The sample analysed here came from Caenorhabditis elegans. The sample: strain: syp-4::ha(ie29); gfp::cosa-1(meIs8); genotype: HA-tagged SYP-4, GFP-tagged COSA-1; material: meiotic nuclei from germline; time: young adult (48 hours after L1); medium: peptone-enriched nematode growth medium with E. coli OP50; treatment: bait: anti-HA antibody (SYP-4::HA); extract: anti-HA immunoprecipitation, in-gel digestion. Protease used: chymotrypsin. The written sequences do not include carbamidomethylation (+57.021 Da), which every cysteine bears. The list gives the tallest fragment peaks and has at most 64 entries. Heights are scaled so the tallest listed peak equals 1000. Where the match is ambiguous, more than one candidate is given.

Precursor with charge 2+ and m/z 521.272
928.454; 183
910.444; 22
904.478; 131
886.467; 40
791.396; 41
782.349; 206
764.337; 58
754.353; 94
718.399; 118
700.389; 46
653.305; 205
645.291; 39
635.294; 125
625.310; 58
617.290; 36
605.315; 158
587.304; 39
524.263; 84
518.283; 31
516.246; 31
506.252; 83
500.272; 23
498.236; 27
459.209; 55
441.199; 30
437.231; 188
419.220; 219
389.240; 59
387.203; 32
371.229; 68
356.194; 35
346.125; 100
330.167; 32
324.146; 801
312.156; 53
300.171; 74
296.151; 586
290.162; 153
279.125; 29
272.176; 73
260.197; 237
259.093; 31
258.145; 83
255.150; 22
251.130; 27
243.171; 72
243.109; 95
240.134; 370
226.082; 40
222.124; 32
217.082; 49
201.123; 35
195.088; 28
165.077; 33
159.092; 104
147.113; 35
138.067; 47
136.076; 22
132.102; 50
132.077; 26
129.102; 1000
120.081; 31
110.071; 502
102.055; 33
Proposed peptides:
1. HWLSEEKL [0.99]
Monoisotopic mass: 1040.5291 Da
Matched intensity: 73%
Bonds covered: 7 of 7
Source protein: C-type lectin domain-containing protein (clec-79, Q20528)
Species: Caenorhabditis elegans
Precursor neutral mass: 1040.529 Da
Order not fixed by the main ion series: none
Fragment assignments:
| m/z | ion |
|---|---|
| 324.146 | b2 |
| 296.151 | a2 |
| 110.071 | H immonium |
| 240.134 | int(EK-H2O) |
| 260.197 | y2 |
| 419.220 | b3-H2O |
| 782.349 | b6 |
| 653.305 | b5 |
| 437.231 | b3 |
| 605.315 | y5 |
| 904.478 | y7 |
| 635.294 | b5-H2O |
| 718.399 | y6 |
| 159.092 | W immonium |
| 346.125 | int(SEE) |
| 754.353 | a6 |
| 524.263 | b4 |
| 258.145 | int(EK) |
| 506.252 | b4-H2O |
| 300.171 | int(WL) |
| 272.176 | int(WL-CO) |
| 243.171 | y2-NH3 |
| 371.229 | y3-H2O |
| 389.240 | y3 |
| 764.337 | b6-H2O |
| 625.310 | a5 |
| 459.209 | int(LSEE) |
| 312.156 | int(LSE-H2O) |
| 132.102 | y1 |
| 217.082 | int(SE) |
| 700.389 | y6-H2O |
| 886.467 | y7-H2O |
| 587.304 | y5-H2O |
| 201.123 | int(LS) |
| 102.055 | E immonium |
| 330.167 | int(LSE) |
| 387.203 | int(WLS) |
| 259.093 | int(EE) |
| 518.283 | y4 |
| 516.246 | int(WLSE) |
| 251.130 | y4-NH3²⁺ |
| 500.272 | y4-H2O |
| 910.444 | b7 |